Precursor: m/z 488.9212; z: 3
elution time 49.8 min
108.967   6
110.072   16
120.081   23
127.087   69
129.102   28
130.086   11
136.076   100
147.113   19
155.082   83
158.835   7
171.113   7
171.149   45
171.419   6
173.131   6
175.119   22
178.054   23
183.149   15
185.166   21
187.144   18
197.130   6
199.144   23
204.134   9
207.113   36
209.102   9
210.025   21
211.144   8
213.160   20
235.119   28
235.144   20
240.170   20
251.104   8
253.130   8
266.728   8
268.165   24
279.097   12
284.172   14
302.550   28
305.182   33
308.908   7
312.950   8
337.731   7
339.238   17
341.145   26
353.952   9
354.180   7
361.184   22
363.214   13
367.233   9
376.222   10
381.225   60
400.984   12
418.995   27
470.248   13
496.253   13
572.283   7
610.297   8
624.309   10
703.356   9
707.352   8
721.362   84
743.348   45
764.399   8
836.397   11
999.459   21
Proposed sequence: GPIVVYDPQDPHK, 99%
Mods: none; Formula: C67H101N17O20; Monoisotopic mass: 1463.7409 Da; Error: +0.6 ppm; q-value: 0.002; Measured neutral mass: 1463.742 Da; Residues whose order the peaks leave open: G1-P2
What each peak is:
mz,ion
110.072,imm H
127.087,a2
129.102,y1-H2O
130.086,y1-NH3
136.076,imm Y
147.113,y1
155.082,b2
171.149,VV-CO internal
183.149,PI-CO internal
185.166,IV-CO internal
199.144,VV internal
211.144,PI internal
213.160,IV internal
235.119,PH internal
240.170,a3
251.104,YD-CO internal
268.165,b3
279.097,YD internal
284.172,y2
339.238,a4
341.145,DPQ internal
361.184,y6(2+)
363.214,y3-H2O
367.233,b4
381.225,y3
496.253,y4
624.309,y5
703.356,y6-H2O
721.362,y6
836.397,y7
999.459,y8

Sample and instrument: Sample origin: Coriolopsis gallica. Conditions of this sample: strain: CLBE55 (BRFM 3473); material: culture supernatant (secretome); medium: M7 medium with 300 µM CuSO4. For digestion, trypsin was used. The experiment used Q Exactive HF as its mass spectrometer.